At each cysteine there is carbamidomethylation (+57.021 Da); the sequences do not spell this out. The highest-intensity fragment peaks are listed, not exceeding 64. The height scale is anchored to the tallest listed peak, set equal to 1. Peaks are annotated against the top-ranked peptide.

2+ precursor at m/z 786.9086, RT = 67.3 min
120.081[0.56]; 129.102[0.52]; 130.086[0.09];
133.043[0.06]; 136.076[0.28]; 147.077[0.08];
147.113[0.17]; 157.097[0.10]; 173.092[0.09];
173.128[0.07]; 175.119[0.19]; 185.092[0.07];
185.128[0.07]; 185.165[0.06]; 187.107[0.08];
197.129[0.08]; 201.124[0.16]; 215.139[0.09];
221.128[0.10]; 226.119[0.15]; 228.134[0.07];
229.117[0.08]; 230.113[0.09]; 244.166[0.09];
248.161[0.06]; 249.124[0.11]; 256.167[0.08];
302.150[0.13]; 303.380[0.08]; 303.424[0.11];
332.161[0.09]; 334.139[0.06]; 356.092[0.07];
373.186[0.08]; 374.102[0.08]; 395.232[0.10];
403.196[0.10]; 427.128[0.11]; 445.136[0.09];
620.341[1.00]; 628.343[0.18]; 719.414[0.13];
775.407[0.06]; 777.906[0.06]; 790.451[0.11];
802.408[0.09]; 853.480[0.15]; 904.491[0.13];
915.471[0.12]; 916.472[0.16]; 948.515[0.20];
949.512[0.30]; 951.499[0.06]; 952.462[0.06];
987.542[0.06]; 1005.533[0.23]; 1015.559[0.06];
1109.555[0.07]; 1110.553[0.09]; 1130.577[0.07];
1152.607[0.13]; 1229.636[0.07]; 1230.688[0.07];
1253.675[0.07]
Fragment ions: 120.081 is Imm-F, 173.092 is b_2, 248.161 is y_2, 302.150 is b_3-H2O, 373.186 is int. PQF, 395.232 is y_3, 403.196 is b_4-H2O, 620.341 is y_5, 719.414 is y_6, 777.906 is parent-H2O++, 790.451 is y_7, 904.491 is y_8, 987.542 is y_9-H2O, 1005.533 is y_9, 1152.607 is y_10, 1253.675 is y_11
Best match: ATFTFTNAVPQFKT
Estimated confidence: 0.99
Other candidates: none in contention
Modified residues: none; Monoisotopic mass: 1571.7984 Da; Precursor mass error: +2.7 ppm; Share of listed intensity explained: 36%; Cleavages seen: 10 of 13; Precursor neutral mass: 1571.803 Da; Stretches of unproven order: A1-T2, P10-Q11, K13-T14

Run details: Protease: trypsin. The fragmentation method was HCD.